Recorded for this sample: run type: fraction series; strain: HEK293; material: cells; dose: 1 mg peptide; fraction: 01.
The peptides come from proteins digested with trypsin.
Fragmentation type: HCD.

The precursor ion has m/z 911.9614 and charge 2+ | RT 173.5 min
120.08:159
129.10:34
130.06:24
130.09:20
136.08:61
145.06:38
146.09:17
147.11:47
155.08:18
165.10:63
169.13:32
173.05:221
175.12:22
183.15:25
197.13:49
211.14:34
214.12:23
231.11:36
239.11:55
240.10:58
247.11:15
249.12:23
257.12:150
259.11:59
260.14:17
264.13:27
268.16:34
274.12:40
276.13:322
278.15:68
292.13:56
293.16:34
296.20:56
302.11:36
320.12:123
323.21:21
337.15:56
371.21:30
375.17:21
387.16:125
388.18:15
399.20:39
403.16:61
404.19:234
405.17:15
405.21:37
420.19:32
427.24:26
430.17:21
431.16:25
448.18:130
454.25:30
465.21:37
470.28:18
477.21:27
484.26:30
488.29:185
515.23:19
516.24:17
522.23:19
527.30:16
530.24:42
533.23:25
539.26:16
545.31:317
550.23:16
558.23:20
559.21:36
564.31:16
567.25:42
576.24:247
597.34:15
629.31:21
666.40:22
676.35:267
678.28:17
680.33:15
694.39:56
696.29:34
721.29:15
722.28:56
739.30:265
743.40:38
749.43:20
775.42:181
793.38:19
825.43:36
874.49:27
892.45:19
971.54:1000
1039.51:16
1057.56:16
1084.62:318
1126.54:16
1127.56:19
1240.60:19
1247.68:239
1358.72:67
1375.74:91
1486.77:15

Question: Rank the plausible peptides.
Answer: (carb)-EFQQYLPVVMGPLMK
Estimated probability: 0.99

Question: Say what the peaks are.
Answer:
immonium F	120.08
y1-H2O	129.10
y1-NH3	130.09
immonium Y	136.08
a1	145.06
y1	147.11
internal GP	155.08
internal PV-CO	169.13
b1	173.05
internal LP-CO	183.15
internal PV	197.13
internal LP	211.14
internal QQ	257.12
y2-H2O	260.14
internal GPL	268.16
internal FQ	276.13
y2	278.15
a2	292.13
internal PVV	296.20
b2-H2O	302.11
b2	320.12
internal MGPL	399.20
internal FQQ	404.19
a3	420.19
internal PVVM	427.24
b3-H2O	430.17
b3-NH3	431.16
b3	448.18
y4-H2O	470.28
internal PVVMG	484.26
y4	488.29
y5	545.31
b4-H2O	558.23
b4-NH3	559.21
internal FQQY	567.25
b4	576.24
y6	676.35
b5-H2O	721.29
b5-NH3	722.28
b5	739.30
y7	775.42
y8	874.49
y9	971.54
y10	1084.62
y11	1247.68
y12-NH3	1358.72
y12	1375.74
y13-NH3	1486.77

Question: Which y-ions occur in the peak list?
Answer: y1, y2, y4, y5, y6, y7, y8, y9, y10, y11 and y12.